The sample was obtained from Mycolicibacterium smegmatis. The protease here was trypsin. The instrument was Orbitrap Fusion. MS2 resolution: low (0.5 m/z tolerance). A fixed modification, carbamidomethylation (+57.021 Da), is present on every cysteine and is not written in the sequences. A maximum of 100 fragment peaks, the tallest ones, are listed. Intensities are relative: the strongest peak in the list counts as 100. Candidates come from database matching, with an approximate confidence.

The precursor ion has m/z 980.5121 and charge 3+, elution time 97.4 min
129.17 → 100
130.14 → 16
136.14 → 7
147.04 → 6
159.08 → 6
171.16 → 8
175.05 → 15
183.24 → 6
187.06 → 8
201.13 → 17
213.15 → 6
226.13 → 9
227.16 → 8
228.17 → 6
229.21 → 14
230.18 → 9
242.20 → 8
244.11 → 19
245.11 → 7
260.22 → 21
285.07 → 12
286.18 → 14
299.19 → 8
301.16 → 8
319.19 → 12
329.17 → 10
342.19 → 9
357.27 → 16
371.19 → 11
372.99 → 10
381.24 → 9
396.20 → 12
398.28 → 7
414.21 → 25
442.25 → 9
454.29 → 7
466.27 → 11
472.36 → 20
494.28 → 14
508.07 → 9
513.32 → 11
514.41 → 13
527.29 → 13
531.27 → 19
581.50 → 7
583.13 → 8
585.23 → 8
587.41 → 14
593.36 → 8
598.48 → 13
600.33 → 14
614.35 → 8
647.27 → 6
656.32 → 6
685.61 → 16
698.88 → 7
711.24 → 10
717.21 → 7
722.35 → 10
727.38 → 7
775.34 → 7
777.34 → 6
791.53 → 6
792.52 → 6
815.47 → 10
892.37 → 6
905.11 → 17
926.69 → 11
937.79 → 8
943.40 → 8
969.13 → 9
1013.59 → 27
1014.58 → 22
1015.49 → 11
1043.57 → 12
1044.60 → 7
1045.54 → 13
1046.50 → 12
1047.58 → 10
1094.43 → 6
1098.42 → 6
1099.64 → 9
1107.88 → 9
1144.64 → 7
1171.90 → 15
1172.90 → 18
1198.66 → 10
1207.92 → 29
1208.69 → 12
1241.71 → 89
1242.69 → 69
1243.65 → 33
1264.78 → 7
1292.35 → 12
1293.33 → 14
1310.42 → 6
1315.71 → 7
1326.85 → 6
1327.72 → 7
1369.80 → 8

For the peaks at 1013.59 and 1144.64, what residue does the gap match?
A gap of 131.05 fits methionine (M), residue mass 131.04.

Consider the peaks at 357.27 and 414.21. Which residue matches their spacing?
The two peaks differ by 56.94; this matches glycine (G), residue mass 57.02.

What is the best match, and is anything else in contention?
IDKGLAEEADGVQLMKPMPTLDDLLAR
Posterior probability: 99%
Lower-ranked matches: none found

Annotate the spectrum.
y_1 at 175.05, a_2 at 201.13, b_2 or y_2-NH3 at 229.21, a_3 at 329.17, b_3 at 357.27, b_4-H2O at 396.20, b_4 at 414.21, y_4-H2O at 454.29, y_4 at 472.36, b_5 at 527.29, y_5 at 587.41, b_6 at 598.48, y_12^2 at 685.61, b_7 at 727.38, y_7 at 815.47, y_9 at 1013.59, b_11 at 1099.64, y_10 at 1144.64, y_21^2 at 1171.90, b_12 at 1198.66, y_11 at 1241.71, y_11 isotope at 1242.69, y_24^2 at 1292.35, y_12 at 1369.80

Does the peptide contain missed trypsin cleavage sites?
Missed cleavage count: 1; located after K3.

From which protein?
Fructose-bisphosphate aldolase class 1 (MSMEG_3507, A0QY23), residues 104 to 130.